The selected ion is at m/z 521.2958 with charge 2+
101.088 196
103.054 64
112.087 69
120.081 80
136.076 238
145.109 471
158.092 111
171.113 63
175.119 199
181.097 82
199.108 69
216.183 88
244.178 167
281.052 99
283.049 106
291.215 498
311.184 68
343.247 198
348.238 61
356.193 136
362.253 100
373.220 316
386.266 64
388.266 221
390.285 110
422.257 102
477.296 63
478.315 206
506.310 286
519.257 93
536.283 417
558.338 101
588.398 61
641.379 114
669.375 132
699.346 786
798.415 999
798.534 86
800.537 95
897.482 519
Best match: (+144.10)-VVYYPTR (secure)
PTMs: an iTRAQ 4-plex tag on the N-terminus
Intensity explained: 66%
Taxon: Homo sapiens
Neutral mass: 1040.577 Da
Ion assignments: y6+ at 798.415; y5+ at 699.346; cleaved tag at 145.109; y4+ at 536.283; y3+ at 373.220; b3+ at 506.310; Imm-Y at 136.076; a3+ at 478.315; y1+ at 175.119; b2+ at 343.247; b1+ at 244.178; y3-NH3+ at 356.193; b4+ at 669.375; a4+ at 641.379; y1-NH3+ at 158.092; y4-NH3+ at 519.257; a1+ at 216.183; PT-H2O internal at 181.097; Imm-R-NH3 at 112.087; PT internal at 199.108; PT-CO internal at 171.113

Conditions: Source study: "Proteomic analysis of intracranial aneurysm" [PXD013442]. The biological source of the sample is Homo sapiens. Experimental condition: material: brain vessel tissue; groups in itraq mix: control and three intracranial aneurysm subgroups (pooled). Enzyme used for proteolysis: trypsin. Spectra were recorded on LTQ Orbitrap using HCD fragmentation.